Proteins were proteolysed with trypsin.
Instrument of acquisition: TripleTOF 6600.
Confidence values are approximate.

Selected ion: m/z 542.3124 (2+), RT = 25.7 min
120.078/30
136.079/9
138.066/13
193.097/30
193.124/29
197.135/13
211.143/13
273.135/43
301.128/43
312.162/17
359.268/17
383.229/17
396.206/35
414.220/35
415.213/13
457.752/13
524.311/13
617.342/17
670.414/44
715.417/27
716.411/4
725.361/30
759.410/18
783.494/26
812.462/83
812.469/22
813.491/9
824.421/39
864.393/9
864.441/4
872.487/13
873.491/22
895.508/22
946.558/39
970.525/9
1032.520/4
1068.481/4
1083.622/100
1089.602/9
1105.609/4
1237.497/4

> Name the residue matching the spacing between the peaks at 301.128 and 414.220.
The residue mass of leucine or isoleucine (L/I) is 113.084, which matches the gap of 113.092.

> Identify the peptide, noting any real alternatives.
1) HYLPVDVIK 99%

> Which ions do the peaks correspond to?
1083.622 → precursor
670.414 → y6
273.135 → a2
301.128 → b2
824.421 → b7
946.558 → y8
396.206 → b3-H2O
414.220 → b3
725.361 → b6
783.494 → y7
359.268 → y3

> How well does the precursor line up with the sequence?
Calculated m/z: 542.3135; error: -2.0 ppm.